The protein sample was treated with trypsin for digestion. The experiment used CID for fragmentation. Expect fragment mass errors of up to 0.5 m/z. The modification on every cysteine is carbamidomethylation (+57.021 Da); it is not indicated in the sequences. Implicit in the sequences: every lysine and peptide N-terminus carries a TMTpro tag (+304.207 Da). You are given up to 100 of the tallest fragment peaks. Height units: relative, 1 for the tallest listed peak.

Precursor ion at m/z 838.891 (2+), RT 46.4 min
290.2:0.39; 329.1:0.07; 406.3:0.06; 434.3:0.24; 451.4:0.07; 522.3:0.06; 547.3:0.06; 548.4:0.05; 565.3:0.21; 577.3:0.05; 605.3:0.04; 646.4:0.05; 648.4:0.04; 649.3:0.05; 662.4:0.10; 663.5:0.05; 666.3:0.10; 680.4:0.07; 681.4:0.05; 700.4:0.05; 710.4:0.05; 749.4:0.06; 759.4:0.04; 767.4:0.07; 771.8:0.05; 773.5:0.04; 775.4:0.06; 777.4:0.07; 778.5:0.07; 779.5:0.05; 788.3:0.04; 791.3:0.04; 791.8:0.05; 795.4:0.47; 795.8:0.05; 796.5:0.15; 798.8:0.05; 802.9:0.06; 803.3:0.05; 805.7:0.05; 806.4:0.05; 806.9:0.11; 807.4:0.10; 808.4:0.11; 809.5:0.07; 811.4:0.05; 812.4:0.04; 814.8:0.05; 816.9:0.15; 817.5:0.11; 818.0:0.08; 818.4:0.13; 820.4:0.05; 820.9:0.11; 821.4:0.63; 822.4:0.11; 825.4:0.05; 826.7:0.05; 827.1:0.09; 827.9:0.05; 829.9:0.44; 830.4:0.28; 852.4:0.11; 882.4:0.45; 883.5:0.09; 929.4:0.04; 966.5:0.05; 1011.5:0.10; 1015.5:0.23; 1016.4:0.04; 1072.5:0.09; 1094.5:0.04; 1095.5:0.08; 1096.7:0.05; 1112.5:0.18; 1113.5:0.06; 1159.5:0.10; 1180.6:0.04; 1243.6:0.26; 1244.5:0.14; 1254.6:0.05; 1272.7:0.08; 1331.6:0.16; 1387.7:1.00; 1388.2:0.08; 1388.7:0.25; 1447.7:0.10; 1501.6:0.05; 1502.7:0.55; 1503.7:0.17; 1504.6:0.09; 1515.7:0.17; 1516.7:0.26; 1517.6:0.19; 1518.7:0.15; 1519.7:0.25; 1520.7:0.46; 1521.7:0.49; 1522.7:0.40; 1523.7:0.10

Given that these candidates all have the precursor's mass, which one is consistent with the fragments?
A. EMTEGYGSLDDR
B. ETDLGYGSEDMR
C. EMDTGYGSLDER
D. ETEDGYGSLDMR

The answer is EMTEGYGSLDDR, option A.

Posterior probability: 99%
Assignments: 290.2 y2, 406.3 a1, 434.3 b1, 547.3 b2-H2O, 565.3 b2, 605.3 y5, 648.4 b3-H2O, 662.4 y6, 663.5 y6 iso1, 666.3 b3, 767.4 a4, 777.4 b4-H2O, 795.4 b4, 807.4 y7-H2O, 808.4 y7-NH3, 809.5 y7-NH3 iso1, 825.4 y7, 829.9 precursor-H2O 2+, 852.4 b5, 882.4 y8, 883.5 y8 iso1, 1011.5 y9, 1015.5 b6, 1016.4 b6 iso1, 1072.5 b7, 1094.5 y10-H2O, 1095.5 y10-NH3, 1096.7 y10-NH3 iso1, 1112.5 y10, 1113.5 y10 iso1, 1159.5 b8, 1243.6 y11, 1244.5 y11 iso1, 1254.6 b9-H2O, 1272.7 b9, 1387.7 b10, 1502.7 b11, 1503.7 b11 iso1